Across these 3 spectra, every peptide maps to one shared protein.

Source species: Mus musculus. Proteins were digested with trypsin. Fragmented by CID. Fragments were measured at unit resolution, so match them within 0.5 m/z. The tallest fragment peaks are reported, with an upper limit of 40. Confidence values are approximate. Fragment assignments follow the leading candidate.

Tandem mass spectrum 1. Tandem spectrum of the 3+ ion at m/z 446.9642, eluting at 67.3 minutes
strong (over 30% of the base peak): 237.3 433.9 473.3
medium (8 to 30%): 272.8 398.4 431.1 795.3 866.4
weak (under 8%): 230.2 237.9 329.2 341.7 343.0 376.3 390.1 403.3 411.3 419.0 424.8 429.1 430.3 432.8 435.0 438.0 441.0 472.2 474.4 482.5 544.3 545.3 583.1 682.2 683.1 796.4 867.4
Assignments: [(376.3, "y1 +K[TMT6plex]"), (473.3, "y2 +P"), (237.3, "y2²⁺"), (544.3, "y3 +A"), (272.8, "y3²⁺"), (329.2, "y4²⁺ +L"), (682.2, "b4"), (795.3, "b5 +L"), (398.4, "b5²⁺"), (866.4, "b6 +A"), (433.9, "b6²⁺"), (441.0, "p-H2O³⁺"), (474.4, "y2 isotope"), (545.3, "y3 isotope"), (683.1, "b4 isotope"), (796.4, "b5 isotope")]
Leading candidate: [TMT6plex]-LEPLLAPK[TMT6plex], probability 0.99

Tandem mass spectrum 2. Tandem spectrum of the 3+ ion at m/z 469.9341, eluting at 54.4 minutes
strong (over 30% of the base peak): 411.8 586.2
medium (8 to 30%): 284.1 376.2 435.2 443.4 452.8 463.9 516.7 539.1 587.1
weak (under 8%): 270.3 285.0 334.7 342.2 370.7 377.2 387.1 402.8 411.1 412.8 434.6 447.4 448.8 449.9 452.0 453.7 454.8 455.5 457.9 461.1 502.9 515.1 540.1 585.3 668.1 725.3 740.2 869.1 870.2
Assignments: [(376.2, "y1 +K[TMT6plex]"), (539.1, "y2 +Y"), (270.3, "y2²⁺"), (725.3, "y4 +GE"), (411.8, "y5²⁺ +P"), (447.4, "y6²⁺ +A"), (515.1, "b3 +[TMT6plex]-DAV"), (586.2, "b4 +A"), (370.7, "b6²⁺ +PG"), (435.2, "b7²⁺ +E"), (516.7, "b8²⁺ +Y"), (402.8, "y5-H2O²⁺"), (463.9, "p-H2O³⁺"), (377.2, "y1 isotope"), (540.1, "y2 isotope"), (587.1, "b4 isotope")]
Leading candidate: [TMT6plex]-DAVAPGEYK[TMT6plex], probability 0.99

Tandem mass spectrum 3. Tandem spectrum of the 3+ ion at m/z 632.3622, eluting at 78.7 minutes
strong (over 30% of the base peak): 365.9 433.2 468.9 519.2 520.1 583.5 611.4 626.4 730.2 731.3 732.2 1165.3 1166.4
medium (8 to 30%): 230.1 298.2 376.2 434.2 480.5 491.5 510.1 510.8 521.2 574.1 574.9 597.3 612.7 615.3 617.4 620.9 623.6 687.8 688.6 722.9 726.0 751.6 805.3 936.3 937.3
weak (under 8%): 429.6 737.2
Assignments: [(376.2, "y1 +K[TMT6plex]"), (433.2, "y2 +G"), (730.2, "y5 +PLS"), (365.9, "y5²⁺"), (429.6, "y6²⁺ +Q"), (480.5, "y7²⁺ +T"), (805.3, "b5"), (936.3, "b6 +M"), (468.9, "b6²⁺"), (519.2, "b7²⁺ +T"), (1165.3, "b8 +Q"), (583.5, "b8²⁺"), (688.6, "b10²⁺ +PL"), (732.2, "b11²⁺ +S"), (615.3, "y4-H2O"), (510.1, "b7-H2O²⁺"), (574.1, "b8-H2O²⁺"), (722.9, "b11-H2O²⁺"), (626.4, "p-H2O³⁺"), (434.2, "y2 isotope"), (937.3, "b6 isotope"), (1166.4, "b8 isotope")]
Leading candidate: [TMT6plex]-VDVYVMTQPLSGK[TMT6plex], probability 0.99

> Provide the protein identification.
Membrane-associated phosphatidylinositol transfer protein 1 (Pitpnm1, O35954).

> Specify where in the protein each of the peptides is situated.
DAVAPGEYK (146-154), LEPLLAPK (739-746), VDVYVMTQPLSGK (953-965).

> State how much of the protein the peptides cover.
2% of the protein: 30 of 1243 residues.